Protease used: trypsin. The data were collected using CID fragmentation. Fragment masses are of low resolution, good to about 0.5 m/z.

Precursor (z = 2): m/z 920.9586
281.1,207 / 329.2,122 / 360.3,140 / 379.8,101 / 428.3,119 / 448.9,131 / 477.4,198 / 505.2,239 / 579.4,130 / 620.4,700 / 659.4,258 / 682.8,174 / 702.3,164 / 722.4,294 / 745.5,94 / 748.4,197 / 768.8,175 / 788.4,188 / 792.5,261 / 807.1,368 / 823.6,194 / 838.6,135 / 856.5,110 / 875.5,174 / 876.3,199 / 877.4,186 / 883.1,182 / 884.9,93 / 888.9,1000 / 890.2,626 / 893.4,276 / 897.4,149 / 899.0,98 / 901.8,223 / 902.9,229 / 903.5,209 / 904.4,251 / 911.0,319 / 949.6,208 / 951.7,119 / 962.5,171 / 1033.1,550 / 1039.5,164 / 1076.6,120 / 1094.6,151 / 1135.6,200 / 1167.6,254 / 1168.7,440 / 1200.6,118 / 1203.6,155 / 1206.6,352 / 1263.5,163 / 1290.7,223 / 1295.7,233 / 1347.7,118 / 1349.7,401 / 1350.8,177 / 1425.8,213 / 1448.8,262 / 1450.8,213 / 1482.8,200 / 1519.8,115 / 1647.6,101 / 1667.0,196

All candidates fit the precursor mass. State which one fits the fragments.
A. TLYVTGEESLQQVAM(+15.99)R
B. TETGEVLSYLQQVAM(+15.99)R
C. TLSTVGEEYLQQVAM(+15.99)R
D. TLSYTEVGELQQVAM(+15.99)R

Select A (TLYVTGEESLQQVAM(+15.99)R). Matched b and y ions stand at 11 for A, 6 for B, 6 for C and 6 for D.

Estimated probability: 99%
Explained peaks:
360.3  b3-H2O
477.4  b4
620.4  y5
682.8  y12++
748.4  y6
875.5  b8-H2O
893.4  b8
962.5  b9-H2O
1203.6  b11-H2O
1206.6  y10
1263.5  y11
1349.7  b12
1350.8  b12 13C
1448.8  b13
1519.8  b14
1667.0  b15